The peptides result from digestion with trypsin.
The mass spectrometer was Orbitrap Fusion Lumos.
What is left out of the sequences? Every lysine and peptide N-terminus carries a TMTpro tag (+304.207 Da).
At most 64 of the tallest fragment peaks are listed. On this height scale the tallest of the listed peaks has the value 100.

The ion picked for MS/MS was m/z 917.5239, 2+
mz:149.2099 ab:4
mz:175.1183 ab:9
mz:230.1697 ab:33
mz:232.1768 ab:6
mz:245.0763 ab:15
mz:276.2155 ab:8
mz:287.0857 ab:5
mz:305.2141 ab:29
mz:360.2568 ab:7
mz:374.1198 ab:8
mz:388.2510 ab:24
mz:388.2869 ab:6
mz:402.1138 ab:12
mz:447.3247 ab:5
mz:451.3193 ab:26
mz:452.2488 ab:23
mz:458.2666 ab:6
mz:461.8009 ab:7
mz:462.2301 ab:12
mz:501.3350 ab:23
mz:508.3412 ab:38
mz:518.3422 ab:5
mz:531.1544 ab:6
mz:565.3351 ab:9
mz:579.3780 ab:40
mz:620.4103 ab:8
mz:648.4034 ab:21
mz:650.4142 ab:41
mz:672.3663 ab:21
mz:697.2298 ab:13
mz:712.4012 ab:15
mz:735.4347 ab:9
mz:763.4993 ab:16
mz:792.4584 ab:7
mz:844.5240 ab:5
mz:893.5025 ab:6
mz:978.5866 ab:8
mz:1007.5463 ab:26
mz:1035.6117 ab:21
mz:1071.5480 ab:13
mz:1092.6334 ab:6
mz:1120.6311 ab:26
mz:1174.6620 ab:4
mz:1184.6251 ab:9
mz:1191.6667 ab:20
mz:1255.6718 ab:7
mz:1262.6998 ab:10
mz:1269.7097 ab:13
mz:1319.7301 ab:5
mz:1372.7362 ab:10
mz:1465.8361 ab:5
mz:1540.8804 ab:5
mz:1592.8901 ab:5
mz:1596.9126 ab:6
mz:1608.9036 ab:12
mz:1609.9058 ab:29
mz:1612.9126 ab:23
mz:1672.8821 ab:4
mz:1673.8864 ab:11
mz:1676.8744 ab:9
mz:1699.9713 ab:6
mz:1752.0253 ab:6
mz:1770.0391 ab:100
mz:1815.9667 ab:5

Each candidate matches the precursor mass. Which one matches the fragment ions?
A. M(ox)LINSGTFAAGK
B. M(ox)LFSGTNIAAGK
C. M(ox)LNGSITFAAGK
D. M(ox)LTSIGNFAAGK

B
For the b and y ions, the match counts are 10 for A, 14 for B, 9 for C and 9 for D.

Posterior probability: 0.99
Fragment ions: 305.2141 [intact tag] | 451.3193 [y1] | 452.2488 [b1] | 501.3350 [b2-CH4SO] | 508.3412 [y2] | 565.3351 [b2] | 579.3780 [y3] | 648.4034 [b3-CH4SO] | 650.4142 [y4] | 712.4012 [b3] | 735.4347 [b4-CH4SO] | 763.4993 [y5] | 792.4584 [b5-CH4SO] | 893.5025 [b6-CH4SO] | 978.5866 [y7] | 1007.5463 [b7-CH4SO] | 1035.6117 [y8] | 1071.5480 [b7] | 1120.6311 [b8-CH4SO] | 1184.6251 [b8] | 1191.6667 [b9-CH4SO] | 1255.6718 [b9] | 1262.6998 [b10-CH4SO] | 1269.7097 [y10] | 1319.7301 [b11-CH4SO]